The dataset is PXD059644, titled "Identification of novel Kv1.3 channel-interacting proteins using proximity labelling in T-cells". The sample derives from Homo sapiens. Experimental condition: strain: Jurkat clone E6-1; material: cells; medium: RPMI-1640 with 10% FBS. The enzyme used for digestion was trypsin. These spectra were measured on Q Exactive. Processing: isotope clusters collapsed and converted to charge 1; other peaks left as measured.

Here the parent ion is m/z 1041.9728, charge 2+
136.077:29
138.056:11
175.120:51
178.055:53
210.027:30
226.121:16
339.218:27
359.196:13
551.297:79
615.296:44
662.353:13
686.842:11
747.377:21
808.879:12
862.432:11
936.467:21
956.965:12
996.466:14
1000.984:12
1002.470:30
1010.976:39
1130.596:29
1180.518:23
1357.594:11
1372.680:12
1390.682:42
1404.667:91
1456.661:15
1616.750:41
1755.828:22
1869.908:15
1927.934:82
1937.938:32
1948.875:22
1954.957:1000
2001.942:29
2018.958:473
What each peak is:
- imm(Y), 136.077
- y1, 175.120
- b5-CH4SO, 551.297
- b5, 615.296
- b11, 1357.594
- b12-CH4SO, 1456.661
Shortlist:
#1 M[Oxidation]VRPDNC[Carbamidomethyl]PEELYQLM[Oxidation]R - uncertain, 60%
Precursor neutral mass: 2081.931 Da